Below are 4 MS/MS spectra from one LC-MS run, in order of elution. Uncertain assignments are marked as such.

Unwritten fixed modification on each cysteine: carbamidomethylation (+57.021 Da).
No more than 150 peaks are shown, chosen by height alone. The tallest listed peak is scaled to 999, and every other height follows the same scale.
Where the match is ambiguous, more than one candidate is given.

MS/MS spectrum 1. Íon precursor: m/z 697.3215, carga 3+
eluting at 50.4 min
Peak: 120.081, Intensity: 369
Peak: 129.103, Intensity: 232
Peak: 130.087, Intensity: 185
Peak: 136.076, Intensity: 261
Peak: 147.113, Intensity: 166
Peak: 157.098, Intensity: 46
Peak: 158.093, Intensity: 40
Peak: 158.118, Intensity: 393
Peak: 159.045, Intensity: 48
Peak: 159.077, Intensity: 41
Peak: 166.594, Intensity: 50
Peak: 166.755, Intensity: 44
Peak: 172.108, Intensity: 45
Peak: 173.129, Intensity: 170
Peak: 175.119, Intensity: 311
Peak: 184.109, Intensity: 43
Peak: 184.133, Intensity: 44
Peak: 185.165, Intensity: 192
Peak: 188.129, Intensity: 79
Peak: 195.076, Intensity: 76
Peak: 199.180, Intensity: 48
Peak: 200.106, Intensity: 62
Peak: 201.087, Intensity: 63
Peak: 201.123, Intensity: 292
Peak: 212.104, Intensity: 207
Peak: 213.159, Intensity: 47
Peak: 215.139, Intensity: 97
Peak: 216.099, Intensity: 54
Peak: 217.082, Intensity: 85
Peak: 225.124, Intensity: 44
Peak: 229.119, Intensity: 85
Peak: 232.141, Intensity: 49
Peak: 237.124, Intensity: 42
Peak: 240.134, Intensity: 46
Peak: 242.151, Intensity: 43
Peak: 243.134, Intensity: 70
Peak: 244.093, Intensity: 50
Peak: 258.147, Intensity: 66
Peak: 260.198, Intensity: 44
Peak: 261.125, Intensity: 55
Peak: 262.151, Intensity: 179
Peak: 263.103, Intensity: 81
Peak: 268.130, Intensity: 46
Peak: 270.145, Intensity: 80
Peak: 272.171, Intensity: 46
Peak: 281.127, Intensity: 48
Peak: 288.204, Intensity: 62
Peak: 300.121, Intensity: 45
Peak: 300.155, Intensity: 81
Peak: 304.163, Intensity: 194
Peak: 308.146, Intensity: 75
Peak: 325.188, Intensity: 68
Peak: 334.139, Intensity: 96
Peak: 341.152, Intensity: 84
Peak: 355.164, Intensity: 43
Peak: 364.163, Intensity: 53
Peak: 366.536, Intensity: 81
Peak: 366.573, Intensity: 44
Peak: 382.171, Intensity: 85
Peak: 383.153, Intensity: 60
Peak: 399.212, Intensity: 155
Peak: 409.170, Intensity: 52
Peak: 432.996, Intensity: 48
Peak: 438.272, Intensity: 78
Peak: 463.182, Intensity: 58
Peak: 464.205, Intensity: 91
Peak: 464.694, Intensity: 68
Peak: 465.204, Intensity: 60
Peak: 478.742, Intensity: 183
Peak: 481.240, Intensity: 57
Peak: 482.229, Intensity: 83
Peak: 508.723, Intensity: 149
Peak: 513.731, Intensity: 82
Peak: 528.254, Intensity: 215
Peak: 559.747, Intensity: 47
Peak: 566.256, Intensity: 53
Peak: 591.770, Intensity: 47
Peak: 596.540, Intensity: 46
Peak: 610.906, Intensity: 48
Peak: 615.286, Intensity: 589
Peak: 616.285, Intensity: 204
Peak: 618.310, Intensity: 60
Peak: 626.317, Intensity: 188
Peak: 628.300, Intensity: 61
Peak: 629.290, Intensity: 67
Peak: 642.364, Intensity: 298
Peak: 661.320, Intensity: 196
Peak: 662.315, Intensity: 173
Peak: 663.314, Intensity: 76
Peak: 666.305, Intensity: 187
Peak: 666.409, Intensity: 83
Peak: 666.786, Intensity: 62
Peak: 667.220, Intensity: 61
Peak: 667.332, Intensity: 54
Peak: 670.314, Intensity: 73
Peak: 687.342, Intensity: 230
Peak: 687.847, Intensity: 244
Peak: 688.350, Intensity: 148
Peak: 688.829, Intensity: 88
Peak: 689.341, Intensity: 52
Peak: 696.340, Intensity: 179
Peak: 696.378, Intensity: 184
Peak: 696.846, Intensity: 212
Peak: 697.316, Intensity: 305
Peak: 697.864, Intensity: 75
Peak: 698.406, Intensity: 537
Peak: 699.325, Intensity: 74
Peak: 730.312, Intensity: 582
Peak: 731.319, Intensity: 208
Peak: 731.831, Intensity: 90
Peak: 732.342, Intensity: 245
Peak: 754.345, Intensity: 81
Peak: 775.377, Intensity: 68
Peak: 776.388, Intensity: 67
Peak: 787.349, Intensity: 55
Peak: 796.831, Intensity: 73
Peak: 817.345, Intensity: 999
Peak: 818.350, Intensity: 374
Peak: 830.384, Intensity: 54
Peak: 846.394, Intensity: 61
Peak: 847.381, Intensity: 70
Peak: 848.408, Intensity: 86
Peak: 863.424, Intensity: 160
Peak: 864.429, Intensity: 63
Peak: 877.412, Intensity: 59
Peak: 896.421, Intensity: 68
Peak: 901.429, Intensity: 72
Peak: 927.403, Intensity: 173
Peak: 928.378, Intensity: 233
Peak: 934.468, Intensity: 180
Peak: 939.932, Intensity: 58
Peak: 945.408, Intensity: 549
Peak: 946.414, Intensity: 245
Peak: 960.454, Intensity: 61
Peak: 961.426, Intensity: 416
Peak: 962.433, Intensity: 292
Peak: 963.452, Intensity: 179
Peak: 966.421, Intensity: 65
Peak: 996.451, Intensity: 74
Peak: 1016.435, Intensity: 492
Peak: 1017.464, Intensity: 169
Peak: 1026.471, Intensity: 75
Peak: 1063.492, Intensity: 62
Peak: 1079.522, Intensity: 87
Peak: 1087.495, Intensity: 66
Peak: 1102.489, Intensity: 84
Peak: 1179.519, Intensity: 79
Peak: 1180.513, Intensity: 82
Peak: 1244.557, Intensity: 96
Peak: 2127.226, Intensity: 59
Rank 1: NPSTVEAFDLAQSN[+0.9840]SEHSR
How sure: confident, 99%
Precursor error: +3.7 ppm | Cleavages seen: 15 of 18
Peak assignments:
175.119  y1
262.151  y2
399.212  y3
200.106  y3^2
528.254  y4
615.286  y5
308.146  y5^2
730.312  y6
817.345  y7
409.170  y7^2
945.408  y8
1016.435  y9
508.723  y9^2
1244.557  y11
731.831  y13^2
896.421  y16^2
939.932  y17^2
212.104  b2
628.300  b6
699.325  b7
846.394  b8
961.426  b9
158.093  y1-NH3
927.403  y8-H2O
928.378  y8-NH3
464.205  y8-H2O^2
464.694  y8-NH3^2
787.349  y14-H2O^2
195.076  b2-NH3
281.127  b3-H2O
382.171  b4-H2O
383.153  b4-NH3
481.240  b5-H2O
482.229  b5-NH3
184.109  a2
697.316  p^3
173.129  int TV-CO
201.087  int EA
201.123  int TV
216.099  int QS
217.082  int SE
229.119  int VE
263.103  int FD
300.155  int VEA
334.139  int AFD
463.182  int EAFD
120.081  imm. F
616.285  y5 M+1
731.319  y6 M+1
818.350  y7 M+1
946.414  y8 M+1
962.433  b9 M+1

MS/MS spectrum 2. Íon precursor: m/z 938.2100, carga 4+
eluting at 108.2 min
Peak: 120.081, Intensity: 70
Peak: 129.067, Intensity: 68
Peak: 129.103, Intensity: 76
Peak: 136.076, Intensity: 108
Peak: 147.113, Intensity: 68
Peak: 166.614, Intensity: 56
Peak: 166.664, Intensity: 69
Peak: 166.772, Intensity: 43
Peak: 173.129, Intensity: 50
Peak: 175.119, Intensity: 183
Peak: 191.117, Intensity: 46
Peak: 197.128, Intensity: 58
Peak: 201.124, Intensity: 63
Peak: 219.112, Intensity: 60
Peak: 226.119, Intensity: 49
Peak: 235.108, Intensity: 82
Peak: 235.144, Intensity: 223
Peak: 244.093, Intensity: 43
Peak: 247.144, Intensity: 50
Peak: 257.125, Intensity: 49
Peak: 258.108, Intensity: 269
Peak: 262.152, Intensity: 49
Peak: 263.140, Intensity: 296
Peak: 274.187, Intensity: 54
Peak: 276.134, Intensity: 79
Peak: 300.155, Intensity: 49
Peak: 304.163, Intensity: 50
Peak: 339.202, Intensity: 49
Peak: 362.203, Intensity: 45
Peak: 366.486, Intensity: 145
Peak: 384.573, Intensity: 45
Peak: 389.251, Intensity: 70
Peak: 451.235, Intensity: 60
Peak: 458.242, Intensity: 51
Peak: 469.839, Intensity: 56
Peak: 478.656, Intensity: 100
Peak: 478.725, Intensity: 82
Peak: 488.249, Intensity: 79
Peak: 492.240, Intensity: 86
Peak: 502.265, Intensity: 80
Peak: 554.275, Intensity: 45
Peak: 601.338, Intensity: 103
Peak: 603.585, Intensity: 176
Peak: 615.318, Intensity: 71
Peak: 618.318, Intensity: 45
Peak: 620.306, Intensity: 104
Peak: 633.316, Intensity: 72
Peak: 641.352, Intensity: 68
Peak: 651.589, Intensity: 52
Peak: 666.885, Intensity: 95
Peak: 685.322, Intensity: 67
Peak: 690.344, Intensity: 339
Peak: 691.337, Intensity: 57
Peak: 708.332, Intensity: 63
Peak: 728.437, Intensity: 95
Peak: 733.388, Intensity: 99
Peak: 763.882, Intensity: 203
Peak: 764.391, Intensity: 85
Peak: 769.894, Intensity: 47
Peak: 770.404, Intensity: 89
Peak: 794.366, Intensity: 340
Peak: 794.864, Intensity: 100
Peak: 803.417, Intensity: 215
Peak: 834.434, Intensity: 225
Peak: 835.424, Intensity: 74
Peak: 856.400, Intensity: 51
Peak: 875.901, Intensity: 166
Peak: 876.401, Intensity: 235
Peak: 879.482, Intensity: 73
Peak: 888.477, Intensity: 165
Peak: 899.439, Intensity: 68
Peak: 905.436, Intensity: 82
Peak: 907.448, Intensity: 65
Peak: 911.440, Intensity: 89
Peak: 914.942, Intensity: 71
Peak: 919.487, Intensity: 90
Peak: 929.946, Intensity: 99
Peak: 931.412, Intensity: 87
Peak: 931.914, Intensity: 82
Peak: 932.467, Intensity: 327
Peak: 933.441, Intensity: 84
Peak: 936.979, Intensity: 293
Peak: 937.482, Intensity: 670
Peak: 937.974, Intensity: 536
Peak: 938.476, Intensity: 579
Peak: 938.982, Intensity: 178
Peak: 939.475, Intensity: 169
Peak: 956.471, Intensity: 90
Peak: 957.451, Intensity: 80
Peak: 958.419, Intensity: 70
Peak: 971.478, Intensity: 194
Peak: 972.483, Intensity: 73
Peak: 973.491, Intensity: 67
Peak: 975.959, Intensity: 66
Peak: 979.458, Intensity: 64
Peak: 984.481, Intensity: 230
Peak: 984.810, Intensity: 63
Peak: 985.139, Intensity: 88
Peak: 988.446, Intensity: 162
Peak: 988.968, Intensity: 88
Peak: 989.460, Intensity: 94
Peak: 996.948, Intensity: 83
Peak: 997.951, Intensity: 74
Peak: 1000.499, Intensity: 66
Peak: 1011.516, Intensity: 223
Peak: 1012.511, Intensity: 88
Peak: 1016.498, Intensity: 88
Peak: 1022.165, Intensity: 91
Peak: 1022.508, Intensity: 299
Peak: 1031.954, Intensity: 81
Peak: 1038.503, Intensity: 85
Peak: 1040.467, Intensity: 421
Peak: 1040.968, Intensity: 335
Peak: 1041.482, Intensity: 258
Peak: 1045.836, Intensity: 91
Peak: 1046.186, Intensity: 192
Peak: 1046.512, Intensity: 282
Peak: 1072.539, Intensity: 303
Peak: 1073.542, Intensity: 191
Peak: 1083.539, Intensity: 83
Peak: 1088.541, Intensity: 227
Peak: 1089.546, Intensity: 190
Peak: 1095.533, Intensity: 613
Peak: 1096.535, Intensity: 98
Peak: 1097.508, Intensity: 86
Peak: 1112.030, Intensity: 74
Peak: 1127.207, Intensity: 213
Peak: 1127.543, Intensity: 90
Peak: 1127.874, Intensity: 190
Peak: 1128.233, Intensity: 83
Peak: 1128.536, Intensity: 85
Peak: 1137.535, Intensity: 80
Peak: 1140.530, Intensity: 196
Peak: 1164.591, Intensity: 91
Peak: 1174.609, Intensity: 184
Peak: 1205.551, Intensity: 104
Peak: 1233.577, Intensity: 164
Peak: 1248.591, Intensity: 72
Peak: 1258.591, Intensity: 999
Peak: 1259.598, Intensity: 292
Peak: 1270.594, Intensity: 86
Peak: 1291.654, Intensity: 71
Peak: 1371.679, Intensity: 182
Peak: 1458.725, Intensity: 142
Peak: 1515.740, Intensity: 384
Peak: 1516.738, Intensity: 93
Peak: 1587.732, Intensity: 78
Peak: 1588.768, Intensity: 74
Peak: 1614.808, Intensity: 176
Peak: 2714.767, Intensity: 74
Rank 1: AGELDQALGRPFTLSISNQYGDDEVTHTLQTESR as its M+1 isotope
How sure: fairly confident, 90%
Cleavages seen: 21 of 33
Peak assignments:
175.119  y1
262.152  y2
492.240  y4
620.306  y5
733.388  y6
834.434  y7
971.478  y8
1072.539  y9
708.332  y12^2
1587.732  y14
794.366  y14^2
875.901  y15^2
996.948  y17^2
1040.467  y18^2
1140.530  y20^2
984.481  y26^3
1022.165  y27^3
1045.836  y28^3
1088.541  y29^3
1164.591  y31^3
129.067  b2
258.108  b3
685.322  b7
1011.516  b10
931.412  y16-NH3^2
988.446  y17-NH3^2
1031.954  y18-NH3^2
769.894  b15-H2O^2
770.404  b15-NH3^2
933.441  p-H2O^4
300.155  int GEL
120.081  imm. F
136.076  imm. Y
794.864  y14^2 M+1
876.401  y15^2 M+1
931.914  y16-NH3^2 M+1
972.483  y8 M+1
973.491  y8 M+2
984.810  y26^3 M+1
985.139  y26^3 M+2
1012.511  b10 M+1
1022.508  y27^3 M+1
1040.968  y18^2 M+1
1073.542  y9 M+1

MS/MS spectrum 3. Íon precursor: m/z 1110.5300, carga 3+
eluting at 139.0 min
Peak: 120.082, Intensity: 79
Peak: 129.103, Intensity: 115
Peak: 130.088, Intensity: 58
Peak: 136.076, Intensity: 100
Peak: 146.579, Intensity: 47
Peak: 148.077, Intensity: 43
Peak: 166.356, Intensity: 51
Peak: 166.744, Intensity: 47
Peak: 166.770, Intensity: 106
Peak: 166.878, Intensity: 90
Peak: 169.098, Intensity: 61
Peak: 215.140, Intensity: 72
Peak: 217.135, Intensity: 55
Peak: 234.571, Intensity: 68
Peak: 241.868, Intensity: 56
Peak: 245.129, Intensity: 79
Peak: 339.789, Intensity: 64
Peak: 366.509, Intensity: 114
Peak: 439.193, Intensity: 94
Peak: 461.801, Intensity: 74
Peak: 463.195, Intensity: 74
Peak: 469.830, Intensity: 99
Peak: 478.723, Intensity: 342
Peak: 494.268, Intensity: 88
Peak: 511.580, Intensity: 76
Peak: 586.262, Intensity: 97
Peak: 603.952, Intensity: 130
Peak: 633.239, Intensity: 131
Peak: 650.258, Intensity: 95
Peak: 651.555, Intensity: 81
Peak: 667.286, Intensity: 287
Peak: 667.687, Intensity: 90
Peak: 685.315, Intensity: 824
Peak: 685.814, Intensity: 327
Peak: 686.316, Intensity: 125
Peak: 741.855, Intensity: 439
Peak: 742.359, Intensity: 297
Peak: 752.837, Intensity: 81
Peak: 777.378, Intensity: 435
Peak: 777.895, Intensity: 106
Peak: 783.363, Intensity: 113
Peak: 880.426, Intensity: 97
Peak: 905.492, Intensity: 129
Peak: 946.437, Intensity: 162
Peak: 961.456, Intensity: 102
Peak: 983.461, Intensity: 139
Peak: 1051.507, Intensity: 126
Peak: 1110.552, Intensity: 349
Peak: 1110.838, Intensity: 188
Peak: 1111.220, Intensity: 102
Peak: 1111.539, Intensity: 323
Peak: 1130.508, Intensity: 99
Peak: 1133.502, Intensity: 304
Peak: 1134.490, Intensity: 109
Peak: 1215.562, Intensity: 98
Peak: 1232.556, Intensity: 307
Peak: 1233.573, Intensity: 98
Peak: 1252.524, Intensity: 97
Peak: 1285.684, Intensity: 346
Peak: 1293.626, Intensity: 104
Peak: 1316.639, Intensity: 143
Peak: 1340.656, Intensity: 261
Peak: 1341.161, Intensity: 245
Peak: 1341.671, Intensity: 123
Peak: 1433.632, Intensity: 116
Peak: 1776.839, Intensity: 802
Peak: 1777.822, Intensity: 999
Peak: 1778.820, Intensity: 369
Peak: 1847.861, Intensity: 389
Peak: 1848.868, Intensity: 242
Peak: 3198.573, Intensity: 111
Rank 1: PSGNM[+15.9949]FPTIGDVHLAPFTDEQLYMEQFTK
How sure: fairly confident, 90%
Precursor error: +7.8 ppm | Cleavages seen: 10 of 28
Peak assignments:
783.363  y6
946.437  y7
1316.639  y10
1776.839  y14
1847.861  y15
1340.656  y23^2
650.258  b6
961.456  b9
1133.502  b11
1232.556  b12
685.315  b13^2
741.855  b14^2
777.378  b15^2
129.103  y1-H2O
130.088  y1-NH3
439.193  b5-CH4SO
586.262  b6-CH4SO
633.239  b6-NH3
1215.562  b12-NH3
169.098  int AP
215.140  int TI
217.135  int FP-CO
245.129  int FP
120.082  imm. F
136.076  imm. Y
685.814  b13^2 M+1
686.316  b13^2 M+2
742.359  b14^2 M+1
1341.161  y23^2 M+1
1341.671  y23^2 M+2
1848.868  y15 M+1

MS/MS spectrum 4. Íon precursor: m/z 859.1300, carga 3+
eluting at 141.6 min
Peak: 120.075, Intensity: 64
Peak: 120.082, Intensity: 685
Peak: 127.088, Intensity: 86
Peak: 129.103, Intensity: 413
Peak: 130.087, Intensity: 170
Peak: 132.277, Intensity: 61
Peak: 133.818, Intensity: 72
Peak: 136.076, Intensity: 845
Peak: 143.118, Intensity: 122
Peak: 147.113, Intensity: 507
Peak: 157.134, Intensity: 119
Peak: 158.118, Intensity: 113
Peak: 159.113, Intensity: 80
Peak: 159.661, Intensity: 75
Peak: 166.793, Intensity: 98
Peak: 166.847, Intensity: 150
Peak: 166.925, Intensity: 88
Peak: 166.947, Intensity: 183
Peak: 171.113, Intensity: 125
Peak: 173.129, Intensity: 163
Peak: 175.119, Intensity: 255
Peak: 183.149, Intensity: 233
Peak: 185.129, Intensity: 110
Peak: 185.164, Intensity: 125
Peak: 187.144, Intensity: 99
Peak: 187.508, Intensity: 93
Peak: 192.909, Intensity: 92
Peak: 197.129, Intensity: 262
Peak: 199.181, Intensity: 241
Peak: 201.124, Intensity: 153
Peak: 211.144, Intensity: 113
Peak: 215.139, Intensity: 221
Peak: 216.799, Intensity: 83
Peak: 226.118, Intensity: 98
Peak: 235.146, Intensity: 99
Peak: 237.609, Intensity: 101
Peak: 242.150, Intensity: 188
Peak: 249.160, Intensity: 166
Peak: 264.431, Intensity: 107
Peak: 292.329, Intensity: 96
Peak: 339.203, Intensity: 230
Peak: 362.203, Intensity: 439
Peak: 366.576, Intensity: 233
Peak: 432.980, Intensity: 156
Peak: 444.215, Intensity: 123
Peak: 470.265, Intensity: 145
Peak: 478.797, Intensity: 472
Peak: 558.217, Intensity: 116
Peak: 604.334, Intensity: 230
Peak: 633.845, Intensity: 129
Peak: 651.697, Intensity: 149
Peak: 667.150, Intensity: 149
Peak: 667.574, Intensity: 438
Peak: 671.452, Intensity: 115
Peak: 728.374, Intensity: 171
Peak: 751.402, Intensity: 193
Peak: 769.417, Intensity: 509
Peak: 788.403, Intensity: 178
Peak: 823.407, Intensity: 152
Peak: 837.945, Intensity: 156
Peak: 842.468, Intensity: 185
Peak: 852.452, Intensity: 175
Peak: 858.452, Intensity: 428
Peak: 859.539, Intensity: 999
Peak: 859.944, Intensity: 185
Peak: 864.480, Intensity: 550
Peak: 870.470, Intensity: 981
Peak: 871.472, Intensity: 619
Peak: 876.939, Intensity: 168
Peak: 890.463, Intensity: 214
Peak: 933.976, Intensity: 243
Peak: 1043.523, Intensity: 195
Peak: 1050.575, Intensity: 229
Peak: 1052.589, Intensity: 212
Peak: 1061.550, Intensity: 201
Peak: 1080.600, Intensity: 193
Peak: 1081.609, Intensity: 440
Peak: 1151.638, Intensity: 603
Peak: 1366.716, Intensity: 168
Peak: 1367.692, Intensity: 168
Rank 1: RAELLGETPIQ[+0.9840]GSATSVLEFLSQK
How sure: leaning, 70%
Not ruled out: RAELLGETPIQGSATSVLEFLSQK as its M+1 isotope [doubtful, 30%]
Peak assignments (best match):
147.113  y1
362.203  y3
751.402  y6
864.480  y7
1050.575  y9
1151.638  y10
1366.716  y13
470.265  b4
769.417  b7
870.470  b8
1080.600  b10
633.845  b12^2
129.103  y1-H2O
130.087  y1-NH3
604.334  y5-H2O
852.452  b8-H2O
842.468  a8
120.082  imm. F
871.472  b8 M+1

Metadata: In terms of species, the sample is from Homo sapiens. The peptides come from proteins digested with trypsin. Precursor fragmentation: HCD.